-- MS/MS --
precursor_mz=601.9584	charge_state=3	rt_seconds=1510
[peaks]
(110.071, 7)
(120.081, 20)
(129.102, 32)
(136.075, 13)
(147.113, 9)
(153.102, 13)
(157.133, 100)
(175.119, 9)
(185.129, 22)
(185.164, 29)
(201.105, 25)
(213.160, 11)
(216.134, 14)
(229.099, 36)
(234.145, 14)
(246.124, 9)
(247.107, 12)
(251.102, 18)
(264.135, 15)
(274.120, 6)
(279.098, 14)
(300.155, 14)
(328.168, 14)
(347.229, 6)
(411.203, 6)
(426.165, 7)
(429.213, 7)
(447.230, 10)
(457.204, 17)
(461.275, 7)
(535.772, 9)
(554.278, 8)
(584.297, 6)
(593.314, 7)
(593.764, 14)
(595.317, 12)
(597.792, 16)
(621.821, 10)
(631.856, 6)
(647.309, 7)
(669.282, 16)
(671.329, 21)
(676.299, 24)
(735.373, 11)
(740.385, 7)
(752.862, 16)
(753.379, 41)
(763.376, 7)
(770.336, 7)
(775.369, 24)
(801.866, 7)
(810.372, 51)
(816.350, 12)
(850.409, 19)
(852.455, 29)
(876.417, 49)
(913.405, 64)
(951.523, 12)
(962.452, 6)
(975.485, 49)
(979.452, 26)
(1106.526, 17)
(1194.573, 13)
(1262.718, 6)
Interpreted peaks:
120.081 imm(F)
129.102 y1-H2O
136.075 imm(Y)
147.113 y1
157.133 a2
185.129 b2
216.134 y2-H2O
234.145 y2
300.155 b3
347.229 y3
426.165 int DYF
461.275 y4
554.278 y10²⁺
597.792 y11²⁺
671.329 y12²⁺
752.862 y13²⁺
763.376 y7
801.866 y14-NH3²⁺
810.372 y14²⁺
850.409 y8
979.452 y9
1194.573 y11
What it could be:
1. AIDYFSKESGNMNLSK 99%
Molecular formula: C78H122N20O27S; Theoretical neutral mass: 1802.8509 Da; Matched intensity: 39%; Cleavages seen: 12 of 15; From protein: TPR repeat-containing protein (Amuc_1776, B2UMN8); Protein positions: 596-611
Looks chimeric with: LVEEAPTLVVGTPDHVK/3 at m/z 602.00, with b2 213.160, y5 595.317, b7 740.385, y8 852.455, y9 951.523, y12 1262.718

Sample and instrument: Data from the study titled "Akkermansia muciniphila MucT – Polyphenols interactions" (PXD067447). The biological source of the sample is Akkermansia muciniphila ATCC BAA-835. Conditions of this sample: strain: MucT (ATCC BAA-835); material: cells; medium: basal medium; treatment: vehicle control; time: 21 h. The enzyme used for digestion was trypsin. Fragmentation by HCD; spectra measured on Orbitrap Exploris 480.